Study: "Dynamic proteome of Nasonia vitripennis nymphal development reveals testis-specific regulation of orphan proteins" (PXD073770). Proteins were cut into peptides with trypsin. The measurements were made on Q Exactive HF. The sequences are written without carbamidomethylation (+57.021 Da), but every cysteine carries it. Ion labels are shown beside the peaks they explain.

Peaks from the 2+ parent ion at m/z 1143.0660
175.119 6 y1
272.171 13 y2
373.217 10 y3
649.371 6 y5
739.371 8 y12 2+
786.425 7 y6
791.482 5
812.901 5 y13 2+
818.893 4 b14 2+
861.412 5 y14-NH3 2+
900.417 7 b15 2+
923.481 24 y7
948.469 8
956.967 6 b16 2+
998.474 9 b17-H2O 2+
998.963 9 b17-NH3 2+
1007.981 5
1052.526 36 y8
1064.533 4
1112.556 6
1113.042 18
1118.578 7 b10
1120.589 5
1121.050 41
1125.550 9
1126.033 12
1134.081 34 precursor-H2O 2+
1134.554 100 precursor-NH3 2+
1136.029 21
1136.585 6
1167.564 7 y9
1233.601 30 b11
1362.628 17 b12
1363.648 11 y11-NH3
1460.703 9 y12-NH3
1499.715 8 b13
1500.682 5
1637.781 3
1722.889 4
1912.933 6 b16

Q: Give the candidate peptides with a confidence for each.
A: YLNGVNFPGRDEHHYITPR
Estimated confidence: 99%

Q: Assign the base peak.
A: m/z 1134.554, ion precursor-NH3 2+, the whole peptide after loss of ammonia.

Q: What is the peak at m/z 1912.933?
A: That peak, m/z 1912.933, is b16: the first 16 residues (YLNGVNFPGRDEHHYI), charge 1+.